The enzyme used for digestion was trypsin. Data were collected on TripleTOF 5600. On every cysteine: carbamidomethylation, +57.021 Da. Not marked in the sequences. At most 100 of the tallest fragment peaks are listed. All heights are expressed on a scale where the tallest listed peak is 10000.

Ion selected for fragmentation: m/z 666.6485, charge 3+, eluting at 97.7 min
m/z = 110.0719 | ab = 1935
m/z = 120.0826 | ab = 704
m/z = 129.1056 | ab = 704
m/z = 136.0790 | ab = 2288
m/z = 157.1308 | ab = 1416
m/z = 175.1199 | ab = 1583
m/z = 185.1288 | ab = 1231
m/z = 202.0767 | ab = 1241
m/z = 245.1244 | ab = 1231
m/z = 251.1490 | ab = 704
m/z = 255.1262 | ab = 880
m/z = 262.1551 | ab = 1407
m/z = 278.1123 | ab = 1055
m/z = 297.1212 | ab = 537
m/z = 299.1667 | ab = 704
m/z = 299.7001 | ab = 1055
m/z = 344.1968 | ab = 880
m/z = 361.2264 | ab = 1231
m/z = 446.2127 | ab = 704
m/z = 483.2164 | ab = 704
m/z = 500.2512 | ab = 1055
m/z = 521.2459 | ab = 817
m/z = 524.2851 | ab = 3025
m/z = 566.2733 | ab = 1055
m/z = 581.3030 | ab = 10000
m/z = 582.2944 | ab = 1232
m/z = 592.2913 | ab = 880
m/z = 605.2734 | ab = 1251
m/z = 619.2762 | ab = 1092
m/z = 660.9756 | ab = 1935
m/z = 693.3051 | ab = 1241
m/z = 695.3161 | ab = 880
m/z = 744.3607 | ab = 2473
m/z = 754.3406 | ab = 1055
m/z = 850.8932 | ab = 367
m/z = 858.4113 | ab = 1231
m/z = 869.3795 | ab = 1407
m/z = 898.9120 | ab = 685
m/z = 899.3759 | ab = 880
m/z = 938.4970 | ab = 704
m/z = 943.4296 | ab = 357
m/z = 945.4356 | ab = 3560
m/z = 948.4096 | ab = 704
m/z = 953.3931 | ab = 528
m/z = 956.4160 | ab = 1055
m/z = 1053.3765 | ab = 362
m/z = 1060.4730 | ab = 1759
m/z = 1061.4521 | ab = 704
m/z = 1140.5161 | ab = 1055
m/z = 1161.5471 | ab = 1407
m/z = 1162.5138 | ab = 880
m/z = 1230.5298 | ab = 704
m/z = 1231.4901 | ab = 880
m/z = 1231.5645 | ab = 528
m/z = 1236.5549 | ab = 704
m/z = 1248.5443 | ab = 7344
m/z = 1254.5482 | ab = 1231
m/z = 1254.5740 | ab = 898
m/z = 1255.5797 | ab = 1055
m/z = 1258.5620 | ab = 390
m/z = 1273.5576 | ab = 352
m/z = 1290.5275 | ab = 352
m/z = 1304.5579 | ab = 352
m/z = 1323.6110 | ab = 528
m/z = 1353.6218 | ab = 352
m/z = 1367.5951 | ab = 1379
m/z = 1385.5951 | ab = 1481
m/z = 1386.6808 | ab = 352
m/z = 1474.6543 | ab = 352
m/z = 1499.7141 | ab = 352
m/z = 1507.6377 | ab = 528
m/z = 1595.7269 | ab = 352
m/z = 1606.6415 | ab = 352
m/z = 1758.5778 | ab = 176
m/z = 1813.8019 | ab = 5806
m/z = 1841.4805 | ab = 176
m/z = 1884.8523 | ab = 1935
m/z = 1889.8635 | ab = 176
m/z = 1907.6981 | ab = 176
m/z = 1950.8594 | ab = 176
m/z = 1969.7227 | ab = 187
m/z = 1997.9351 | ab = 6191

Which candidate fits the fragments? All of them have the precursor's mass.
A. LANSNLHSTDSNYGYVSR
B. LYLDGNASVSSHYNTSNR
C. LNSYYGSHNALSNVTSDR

Choose A, LANSNLHSTDSNYGYVSR. Count the b and y ions that match: 20 for A, 4 for B and 2 for C.

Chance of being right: 99%
Fragment matches:
110.0719,imm. H
157.1308,a2
175.1199,y1
185.1288,b2
245.1244,y2-NH3
251.1490,internal LH
262.1551,y2
278.1123,internal NY
299.1667,b3
344.1968,y3-NH3
361.2264,y3
483.2164,b5-NH3
500.2512,b5
524.2851,y4
581.3030,y5
605.2734,y16^3
619.2762,b12-NH3^2
660.9756,precursor-NH3^3
693.3051,y12^2
744.3607,y6
858.4113,y7
898.9120,y16-NH3^2
945.4356,y8
1060.4730,y9
1140.5161,b11
1230.5298,y11-H2O
1236.5549,b12-H2O
1248.5443,y11
1254.5740,b12
1255.5797,b12+i
1367.5951,y12-H2O
1385.5951,y12
1474.6543,b14
1595.7269,y14-NH3
1813.8019,y16
1884.8523,y17
1997.9351,precursor